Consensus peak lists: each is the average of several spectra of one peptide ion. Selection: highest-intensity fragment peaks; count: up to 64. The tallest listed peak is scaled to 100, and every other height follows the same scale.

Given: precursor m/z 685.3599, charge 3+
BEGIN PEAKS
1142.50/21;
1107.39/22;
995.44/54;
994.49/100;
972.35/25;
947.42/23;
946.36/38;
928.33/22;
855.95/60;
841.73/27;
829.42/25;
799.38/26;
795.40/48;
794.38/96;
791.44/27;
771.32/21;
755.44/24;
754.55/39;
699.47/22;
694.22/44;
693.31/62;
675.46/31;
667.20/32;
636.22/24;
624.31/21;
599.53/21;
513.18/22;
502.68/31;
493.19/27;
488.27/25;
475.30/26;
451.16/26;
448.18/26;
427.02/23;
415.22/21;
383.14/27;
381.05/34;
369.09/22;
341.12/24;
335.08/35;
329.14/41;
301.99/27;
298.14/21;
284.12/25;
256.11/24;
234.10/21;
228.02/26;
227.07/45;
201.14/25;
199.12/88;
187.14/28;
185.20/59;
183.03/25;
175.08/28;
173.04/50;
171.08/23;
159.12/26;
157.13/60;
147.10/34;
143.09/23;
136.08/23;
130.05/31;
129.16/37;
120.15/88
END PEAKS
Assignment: ALATEAGAN(+0.98)FISITGSTLTSK
Estimated probability: 0.99
Modifications: deamidation on N9
Elemental formula: C89H148N22O33
Calculated monoisotopic mass: 2053.0579 Da
Backbone bonds with an ion: 10 of 20
Stretches of unproven order: A1-L2, T4-I11, S12-I13, S16-T17
Fragment annotation: y_10 994.49, y_8 794.38, Imm-F 120.15, y_7 693.31, a_2 157.13, b_2 185.20, y_10 isotope 995.44, y_8 isotope 795.40, y_3 335.08, y_1 147.10, y_4 448.18, b_3 256.11, y_6 636.22, y_2 234.10

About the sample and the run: In terms of species, the sample is from Zea mays. Acquired with HCD fragmentation. MS2 resolution: low (0.5 m/z tolerance).